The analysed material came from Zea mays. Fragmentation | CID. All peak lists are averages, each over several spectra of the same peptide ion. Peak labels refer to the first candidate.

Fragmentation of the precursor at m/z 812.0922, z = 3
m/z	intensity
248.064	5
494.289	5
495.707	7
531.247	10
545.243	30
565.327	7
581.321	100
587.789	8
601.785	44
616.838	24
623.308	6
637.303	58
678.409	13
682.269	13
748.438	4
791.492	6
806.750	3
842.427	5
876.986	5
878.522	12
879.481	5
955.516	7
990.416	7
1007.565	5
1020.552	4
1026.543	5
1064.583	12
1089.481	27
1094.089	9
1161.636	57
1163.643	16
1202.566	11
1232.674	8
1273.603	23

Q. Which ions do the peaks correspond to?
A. 248.064 b2, 494.289 y4, 495.707 b9(2+), 545.243 b10(2+), 565.327 y5, 581.321 y11(2+), 601.785 b11(2+), 616.838 y12(2+), 637.303 b12(2+), 678.409 y6, 682.269 b5, 791.492 y7, 876.986 y18(2+), 878.522 y8, 990.416 b9, 1007.565 y9, 1020.552 y20(2+), 1064.583 y10, 1089.481 b10, 1094.089 y21(2+), 1161.636 y11, 1202.566 b11, 1232.674 y12, 1273.603 b12

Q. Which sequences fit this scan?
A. SC[Carbamidomethyl]FMRPPGGVLAPGESIIATVFK (high)

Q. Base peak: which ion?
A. Peak m/z 581.321 -> y11(2+): the last 11 residues (PGESIIATVFK), charge 2+.

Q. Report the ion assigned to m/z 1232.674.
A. Peak m/z 1232.674 -> y12: the last 12 residues (APGESIIATVFK), charge 1+.

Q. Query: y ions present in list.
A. y4, y5, y6, y7, y8, y9, y10, y11, y12, y18, y20 and y21.

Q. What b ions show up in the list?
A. b2, b5, b9, b10, b11 and b12.